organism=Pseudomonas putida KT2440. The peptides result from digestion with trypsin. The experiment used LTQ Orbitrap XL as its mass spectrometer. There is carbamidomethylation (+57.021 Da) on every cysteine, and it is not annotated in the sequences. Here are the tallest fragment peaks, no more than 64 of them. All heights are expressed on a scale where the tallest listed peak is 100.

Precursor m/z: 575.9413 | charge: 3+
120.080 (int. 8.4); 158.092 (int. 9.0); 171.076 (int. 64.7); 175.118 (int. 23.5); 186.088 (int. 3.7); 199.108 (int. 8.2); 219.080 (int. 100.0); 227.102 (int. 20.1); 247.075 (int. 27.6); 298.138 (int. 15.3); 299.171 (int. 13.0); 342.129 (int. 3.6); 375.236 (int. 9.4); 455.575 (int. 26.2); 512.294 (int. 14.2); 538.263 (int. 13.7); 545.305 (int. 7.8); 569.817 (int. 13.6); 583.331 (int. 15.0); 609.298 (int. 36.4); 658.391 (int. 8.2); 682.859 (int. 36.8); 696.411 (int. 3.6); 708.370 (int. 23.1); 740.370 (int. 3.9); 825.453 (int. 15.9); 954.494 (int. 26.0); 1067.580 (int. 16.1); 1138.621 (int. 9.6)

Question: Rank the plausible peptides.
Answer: DMDPEALEELAHSIR, 99%

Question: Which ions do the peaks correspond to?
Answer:
219.080,a2
682.859,y12(2+)
247.075,b2
455.575,y12(3+)
954.494,y8
175.118,y1
227.102,int PE
1067.580,y9
825.453,y7
298.138,int PEA
583.331,y5
512.294,y4
569.817,y10(2+)
1138.621,y10
375.236,y3
158.092,y1-NH3
199.108,int PE-CO
740.370,y13(2+)
696.411,y6
342.129,int DPE